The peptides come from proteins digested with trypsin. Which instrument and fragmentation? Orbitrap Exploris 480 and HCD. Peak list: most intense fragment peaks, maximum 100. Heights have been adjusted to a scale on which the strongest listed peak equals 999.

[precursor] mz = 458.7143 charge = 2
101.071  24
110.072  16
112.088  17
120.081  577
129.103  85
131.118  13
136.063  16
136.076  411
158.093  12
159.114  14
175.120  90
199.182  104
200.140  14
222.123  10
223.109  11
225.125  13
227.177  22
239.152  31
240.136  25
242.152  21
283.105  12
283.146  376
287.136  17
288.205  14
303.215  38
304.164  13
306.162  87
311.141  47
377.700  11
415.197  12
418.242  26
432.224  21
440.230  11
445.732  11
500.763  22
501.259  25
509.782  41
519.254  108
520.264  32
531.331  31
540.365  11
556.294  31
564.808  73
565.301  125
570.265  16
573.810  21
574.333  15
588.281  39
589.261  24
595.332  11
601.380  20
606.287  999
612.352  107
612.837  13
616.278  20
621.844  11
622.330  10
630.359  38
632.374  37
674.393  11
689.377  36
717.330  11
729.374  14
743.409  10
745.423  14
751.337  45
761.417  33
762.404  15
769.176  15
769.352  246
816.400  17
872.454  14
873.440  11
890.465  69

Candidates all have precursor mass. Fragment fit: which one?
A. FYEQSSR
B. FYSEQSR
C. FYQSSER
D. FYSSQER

D fits best. Looking at matched b and y ions, we get 4 for A, 5 for B, 5 for C and 7 for D.

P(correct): 0.99
Peak identities: 175.120 -> y1, 304.164 -> y2, 432.224 -> y3, 519.254 -> y4, 606.287 -> y5, 769.352 -> y6, 311.141 -> b2, 158.093 -> y1-17, 287.136 -> y2-17, 415.197 -> y3-17, 588.281 -> y5-18, 589.261 -> y5-17, 751.337 -> y6-18, 283.146 -> a2, 101.071 -> Imm-Q, 112.088 -> Imm-R-17, 120.081 -> Imm-F, 136.076 -> Imm-Y
Further peaks fit a co-eluting peptide: LLQKEETLDRK [z=3] - 227.177 -> b2, 303.215 -> y2, 418.242 -> y3, 531.331 -> y4, 632.374 -> y5, 761.417 -> y6, 890.465 -> y7